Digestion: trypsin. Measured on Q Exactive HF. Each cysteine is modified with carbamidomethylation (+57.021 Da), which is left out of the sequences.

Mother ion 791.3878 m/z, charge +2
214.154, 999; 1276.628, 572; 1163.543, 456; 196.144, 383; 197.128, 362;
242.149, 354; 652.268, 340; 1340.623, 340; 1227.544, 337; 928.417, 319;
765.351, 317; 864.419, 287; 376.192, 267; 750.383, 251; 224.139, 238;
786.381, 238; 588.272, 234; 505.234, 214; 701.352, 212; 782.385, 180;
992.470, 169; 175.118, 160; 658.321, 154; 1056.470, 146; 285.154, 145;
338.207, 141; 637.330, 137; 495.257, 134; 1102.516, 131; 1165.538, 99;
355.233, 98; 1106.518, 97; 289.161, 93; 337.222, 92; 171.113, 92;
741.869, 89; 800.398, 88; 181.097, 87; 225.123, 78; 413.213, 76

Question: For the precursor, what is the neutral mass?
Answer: 1580.761 Da, obtained as 2 × (m/z − 1.00728).

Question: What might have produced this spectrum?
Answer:
1. QILGNQYIM[+15.9949]ESNR 99%

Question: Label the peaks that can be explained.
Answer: 171.113 = internal-LG | 175.118 = y1 | 214.154 = a2 | 224.139 = b2-H2O | 225.123 = b2-NH3 | 242.149 = b2 | 285.154 = internal-LGN | 289.161 = y2 | 337.222 = b3-H2O | 338.207 = b3-NH3 | 355.233 = b3 | 376.192 = y3 | 413.213 = internal-LGNQ | 505.234 = y4 | 588.272 = y5-CH4SO | 637.330 = b6-NH3 | 652.268 = y5 | 701.352 = y6-CH4SO | 765.351 = y6 | 782.385 = parent-H2O(2+) | 800.398 = b7-NH3 | 864.419 = y7-CH4SO | 928.417 = y7 | 992.470 = y8-CH4SO | 1056.470 = y8 | 1106.518 = y9-CH4SO | 1163.543 = y10-CH4SO | 1227.544 = y10 | 1276.628 = y11-CH4SO | 1340.623 = y11

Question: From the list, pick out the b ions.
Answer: b2 and b3.